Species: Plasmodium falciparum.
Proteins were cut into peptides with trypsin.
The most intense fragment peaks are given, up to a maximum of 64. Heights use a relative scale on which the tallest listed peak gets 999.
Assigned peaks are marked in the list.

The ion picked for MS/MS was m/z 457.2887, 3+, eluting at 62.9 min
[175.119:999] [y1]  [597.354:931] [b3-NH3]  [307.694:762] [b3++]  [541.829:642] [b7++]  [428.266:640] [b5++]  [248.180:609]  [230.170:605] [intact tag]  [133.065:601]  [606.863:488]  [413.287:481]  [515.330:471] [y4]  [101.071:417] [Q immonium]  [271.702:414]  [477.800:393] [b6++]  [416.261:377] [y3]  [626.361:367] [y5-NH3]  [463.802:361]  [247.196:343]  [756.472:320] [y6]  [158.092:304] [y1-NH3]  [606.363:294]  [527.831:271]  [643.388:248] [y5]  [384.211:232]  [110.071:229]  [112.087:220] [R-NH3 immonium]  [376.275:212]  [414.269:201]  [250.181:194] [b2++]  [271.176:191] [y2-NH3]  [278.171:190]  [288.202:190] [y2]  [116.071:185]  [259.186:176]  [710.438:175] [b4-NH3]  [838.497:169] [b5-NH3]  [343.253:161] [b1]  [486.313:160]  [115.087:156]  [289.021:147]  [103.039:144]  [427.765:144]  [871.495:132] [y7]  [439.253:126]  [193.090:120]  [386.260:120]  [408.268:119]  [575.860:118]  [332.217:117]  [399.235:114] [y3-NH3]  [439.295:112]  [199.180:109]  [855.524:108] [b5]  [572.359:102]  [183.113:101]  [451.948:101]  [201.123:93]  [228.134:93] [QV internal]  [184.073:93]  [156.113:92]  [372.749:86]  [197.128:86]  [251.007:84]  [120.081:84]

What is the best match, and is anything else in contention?
1. [TMT6plex]-IRDLQVQLR (prob. 99%)

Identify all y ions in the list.
y1, y2, y3, y4, y5, y6 and y7.

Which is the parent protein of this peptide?
Uncharacterized protein Dd2-3.5 (Dd2-3.5, Q8MPL1), residues 181 to 189.